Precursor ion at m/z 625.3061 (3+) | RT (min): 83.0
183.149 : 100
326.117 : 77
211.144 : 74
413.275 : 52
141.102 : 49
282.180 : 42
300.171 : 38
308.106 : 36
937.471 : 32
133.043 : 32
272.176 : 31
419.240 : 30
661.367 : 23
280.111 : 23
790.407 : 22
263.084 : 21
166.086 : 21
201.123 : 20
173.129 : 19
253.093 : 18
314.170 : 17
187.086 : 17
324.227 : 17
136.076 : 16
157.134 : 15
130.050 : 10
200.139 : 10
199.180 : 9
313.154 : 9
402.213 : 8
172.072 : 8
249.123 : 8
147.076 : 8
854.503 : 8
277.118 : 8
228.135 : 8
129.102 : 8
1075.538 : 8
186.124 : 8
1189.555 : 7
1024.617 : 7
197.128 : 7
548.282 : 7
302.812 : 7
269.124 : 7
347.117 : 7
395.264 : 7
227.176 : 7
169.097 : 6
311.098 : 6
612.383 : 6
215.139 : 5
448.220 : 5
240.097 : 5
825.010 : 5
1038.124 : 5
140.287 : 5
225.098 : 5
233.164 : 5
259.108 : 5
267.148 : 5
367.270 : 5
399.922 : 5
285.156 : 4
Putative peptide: SDGNVLVDHFEIEPFR [90%]
Modifications: none
Mass error: -2.2 ppm
Intensity explained: 12%
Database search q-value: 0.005
From protein: 3-isopropylmalate dehydratase (LEU1, P07264)
Taxon: Saccharomyces cerevisiae
Precursor neutral mass: 1872.896 Da
Order not shown by the fragments: S1-V7, D8-H9, P14-R16
Interpreted peaks: 402.213 = y3-NH3, 419.240 = y3, 548.282 = y4, 661.367 = y5, 790.407 = y6, 937.471 = y7, 1189.555 = y9

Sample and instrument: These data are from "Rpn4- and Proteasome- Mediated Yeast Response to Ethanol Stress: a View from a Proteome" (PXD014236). The sample derives from Saccharomyces cerevisiae. The proteins underwent trypsin digestion. The instrument was Q Exactive HF.